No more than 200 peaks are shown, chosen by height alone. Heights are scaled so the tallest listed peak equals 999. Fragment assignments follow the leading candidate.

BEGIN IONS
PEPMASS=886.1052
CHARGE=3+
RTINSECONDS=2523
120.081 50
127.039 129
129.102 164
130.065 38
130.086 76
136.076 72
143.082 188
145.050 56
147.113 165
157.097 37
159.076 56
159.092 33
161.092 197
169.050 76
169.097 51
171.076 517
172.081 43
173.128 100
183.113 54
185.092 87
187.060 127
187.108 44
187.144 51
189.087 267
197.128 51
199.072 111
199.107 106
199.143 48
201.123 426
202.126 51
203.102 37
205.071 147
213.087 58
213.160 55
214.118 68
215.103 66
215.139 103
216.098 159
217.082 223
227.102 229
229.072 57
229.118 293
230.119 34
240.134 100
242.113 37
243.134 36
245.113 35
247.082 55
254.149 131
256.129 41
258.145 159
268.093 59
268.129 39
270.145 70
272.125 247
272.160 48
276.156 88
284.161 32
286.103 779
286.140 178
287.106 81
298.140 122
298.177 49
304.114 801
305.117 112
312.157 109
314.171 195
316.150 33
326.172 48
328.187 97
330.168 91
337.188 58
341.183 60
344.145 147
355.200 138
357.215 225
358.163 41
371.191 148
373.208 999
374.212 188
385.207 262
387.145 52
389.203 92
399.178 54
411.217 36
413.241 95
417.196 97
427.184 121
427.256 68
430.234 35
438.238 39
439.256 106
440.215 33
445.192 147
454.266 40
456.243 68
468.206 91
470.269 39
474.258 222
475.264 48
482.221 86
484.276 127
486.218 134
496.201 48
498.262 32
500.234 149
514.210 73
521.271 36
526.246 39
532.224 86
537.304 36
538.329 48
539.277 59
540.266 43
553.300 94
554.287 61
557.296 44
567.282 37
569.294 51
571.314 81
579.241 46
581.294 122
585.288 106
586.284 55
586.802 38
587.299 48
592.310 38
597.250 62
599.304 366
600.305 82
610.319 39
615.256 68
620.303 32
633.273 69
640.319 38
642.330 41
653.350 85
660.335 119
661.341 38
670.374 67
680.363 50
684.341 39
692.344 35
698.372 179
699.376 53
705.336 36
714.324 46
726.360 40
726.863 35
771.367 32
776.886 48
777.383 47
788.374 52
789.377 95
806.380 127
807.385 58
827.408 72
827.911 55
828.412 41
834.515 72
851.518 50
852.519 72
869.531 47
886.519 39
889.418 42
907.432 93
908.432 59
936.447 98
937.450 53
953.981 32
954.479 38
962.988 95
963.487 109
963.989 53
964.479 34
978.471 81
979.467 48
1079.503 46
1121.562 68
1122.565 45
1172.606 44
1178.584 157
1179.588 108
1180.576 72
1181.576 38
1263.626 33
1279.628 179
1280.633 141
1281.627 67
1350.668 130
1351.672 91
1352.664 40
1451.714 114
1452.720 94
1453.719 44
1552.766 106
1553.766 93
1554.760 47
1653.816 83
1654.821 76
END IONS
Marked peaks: 373.21 y3 | 304.11 b3 | 286.10 b3-18 | 171.08 b2-18 | 201.12 internal TV | 229.12 y4-17^2 | 189.09 b2 | 227.10 internal PE | 217.08 internal TD | 474.26 y4 | 161.09 a2 | 374.21 y3+i | 1279.63 y11 | 147.11 y1 | 129.10 y1-18 | 216.10 internal TGG | 258.15 y2-18 | 1178.58 y10 | 344.15 internal DLD | 445.19 internal TDLD | 1280.63 y11+i | 355.20 y3-18 | 254.15 internal GTL-18 | 1350.67 y12 | 298.14 internal DTV-18 | 660.34 y5 | 1451.71 y13 | 305.12 b3+i | 199.07 internal TD-18 | 963.49 y18^2+i | 312.16 internal TDL-18 | 1179.59 y10+i | 199.11 internal TP | 1552.77 y14 | 215.14 internal TL | 173.13 internal TV-28 | 936.45 y7 | 417.20 b4 | 962.99 y18^2 | 1452.72 y13+i | 1553.77 y14+i | 389.20 a4 | 1351.67 y12+i | 330.17 internal TDL | 276.16 y2 | 185.09 internal TT-18 | 532.22 b5 | 1653.82 y15 | 287.11 b3-18+i | 1654.82 y15+i | 130.09 y1-17 | 514.21 b5-18 | 827.41 y15^2 | 633.27 b6 | 615.26 b6-18 | 1121.56 y9 | 456.24 y4-18 | 1281.63 y11+2i | 159.08 internal GT | 827.91 y15^2+i | 183.11 internal TV-18 | 937.45 y7+i | 963.99 y18^2+2i | 197.13 internal TL-18 | 187.14 internal TL-28 | 202.13 internal TV+i | 120.08 Imm-F | 776.89 y14^2 | 475.26 y4+i | 272.16 internal GTL | 1554.76 y14+2i | 777.38 y14^2+i | 714.32 b7-18 | 1122.57 y9+i | 187.11 y3^2 | 1453.72 y13+2i | 172.08 b2-18+i | 828.41 y15^2+2i | 642.33 y5-18 | 726.36 y13^2 | 640.32 y11^2 | 954.48 y18-18^2+i | 661.34 y5+i | 157.10 internal VG | 203.10 internal TT | 726.86 y13^2+i | 316.15 internal DTV | 159.09 Imm-W | 953.98 y18-18^2
Best match: STDLDTVGTLTTTATGGKFEWTPEK
Certainty: very high, 99%
Alternative assignments: n/a
Modifications: none | Chemical formula: C116H182N28O43 | Mass error: +0.8 ppm | Intensity explained: 58% | Backbone bonds with an ion: 19 of 24 | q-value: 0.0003 | Observed mass: 2655.294 Da | Order taken from the database: S1-T2, G8-L10, G17-K18, F19-E20

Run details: Sample conditions: organism: Alternaria alternata; material: resting conidia. The proteins underwent trypsin digestion. Instrument: Q Exactive.